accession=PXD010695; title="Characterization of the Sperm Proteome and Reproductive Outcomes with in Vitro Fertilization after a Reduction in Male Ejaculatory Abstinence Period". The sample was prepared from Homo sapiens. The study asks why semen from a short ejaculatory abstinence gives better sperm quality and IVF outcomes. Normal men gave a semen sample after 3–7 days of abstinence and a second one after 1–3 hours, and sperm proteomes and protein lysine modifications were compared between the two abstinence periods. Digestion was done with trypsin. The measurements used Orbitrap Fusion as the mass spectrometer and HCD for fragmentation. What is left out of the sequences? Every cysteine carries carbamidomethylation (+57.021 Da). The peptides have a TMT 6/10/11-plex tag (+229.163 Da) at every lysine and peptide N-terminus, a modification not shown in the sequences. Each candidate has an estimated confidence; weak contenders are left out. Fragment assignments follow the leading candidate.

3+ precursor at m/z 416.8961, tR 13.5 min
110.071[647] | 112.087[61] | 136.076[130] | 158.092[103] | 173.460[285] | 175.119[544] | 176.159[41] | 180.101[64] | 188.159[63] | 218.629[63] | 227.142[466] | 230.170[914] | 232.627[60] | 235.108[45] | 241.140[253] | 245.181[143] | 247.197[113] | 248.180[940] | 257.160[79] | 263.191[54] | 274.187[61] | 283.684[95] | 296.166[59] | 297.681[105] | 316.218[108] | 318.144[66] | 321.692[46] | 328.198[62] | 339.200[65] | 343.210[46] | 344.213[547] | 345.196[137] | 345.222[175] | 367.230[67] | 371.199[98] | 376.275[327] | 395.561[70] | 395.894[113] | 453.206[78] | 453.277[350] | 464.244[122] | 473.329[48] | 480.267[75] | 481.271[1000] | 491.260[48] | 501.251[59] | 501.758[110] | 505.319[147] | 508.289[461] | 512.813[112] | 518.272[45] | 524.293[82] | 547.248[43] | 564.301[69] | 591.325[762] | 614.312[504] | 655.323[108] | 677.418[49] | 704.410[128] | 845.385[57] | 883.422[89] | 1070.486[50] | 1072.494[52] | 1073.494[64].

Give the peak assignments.
110.071 [imm(H)] | 112.087 [imm(R-NH3)] | 136.076 [imm(Y)] | 158.092 [y_1-NH3] | 175.119 [y_1] | 230.170 [whole tag] | 232.627 [b_2-NH3 2+] | 235.108 [int YA] | 241.140 [b_2 2+] | 257.160 [y_2-NH3] | 274.187 [y_2] | 297.681 [b_3 2+] | 316.218 [a_1] | 328.198 [y_3-NH3] | 344.213 [b_1] | 345.222 [y_3] | 371.199 [b_4 2+] | 395.561 [precursor-CH4SO 3+] | 453.277 [a_2] | 464.244 [b_2-NH3] | 481.271 [b_2] | 491.260 [y_4-NH3] | 508.289 [y_4] | 591.325 [y_5-CH4SO] | 655.323 [y_5] | 704.410 [y_6-CH4SO]

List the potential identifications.
NHLM(+15.99)YAVR (99%)

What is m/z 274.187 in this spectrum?
The peak at m/z 274.187 is the ion y_2, which here means the last 2 residues (VR), charge 1+.

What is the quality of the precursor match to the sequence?
The deviation from the calculated m/z of 416.8955 is +1.4 ppm.